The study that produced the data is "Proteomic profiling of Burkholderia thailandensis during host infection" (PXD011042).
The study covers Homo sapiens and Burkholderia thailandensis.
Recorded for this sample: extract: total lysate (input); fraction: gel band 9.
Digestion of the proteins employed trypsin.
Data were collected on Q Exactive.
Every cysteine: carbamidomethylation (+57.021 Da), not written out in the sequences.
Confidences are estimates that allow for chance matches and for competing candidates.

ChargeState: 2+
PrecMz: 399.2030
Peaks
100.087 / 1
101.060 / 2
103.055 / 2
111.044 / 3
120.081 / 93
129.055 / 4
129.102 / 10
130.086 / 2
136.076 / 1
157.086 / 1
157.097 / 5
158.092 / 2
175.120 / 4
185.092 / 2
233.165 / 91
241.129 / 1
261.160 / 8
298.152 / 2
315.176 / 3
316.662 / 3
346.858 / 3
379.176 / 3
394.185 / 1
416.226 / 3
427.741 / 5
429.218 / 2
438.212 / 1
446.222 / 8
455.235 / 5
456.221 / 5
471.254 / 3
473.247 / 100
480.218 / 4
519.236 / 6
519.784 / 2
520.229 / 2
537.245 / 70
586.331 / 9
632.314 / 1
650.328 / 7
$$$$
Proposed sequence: FIGTGM[+15.9949]R
Certainty: near certain
Mods: oxidation on M6
Calculated monoisotopic mass: 796.3902 Da
Precursor error: +1.6 ppm
Share of listed intensity explained: 84%
Cleavages seen: 4 of 6
Protein match: Inorganic pyrophosphatase (ppa, A0AAW9D400)
Species: Burkholderia thailandensis
Neutral mass: 796.391 Da
Order taken from the database: G3-T4, G5-M6
Annotation: 120.08 imm(F), 158.09 y(1)-NH3, 175.12 y(1), 233.17 a(2), 261.16 b(2), 315.18 y(3)-CH4SO, 316.66 y(6)-H2O++, 379.18 y(3), 416.23 y(4)-CH4SO, 473.25 y(5)-CH4SO, 519.24 y(5)-H2O, 537.25 y(5), 586.33 y(6)-CH4SO, 632.31 y(6)-H2O, 650.33 y(6)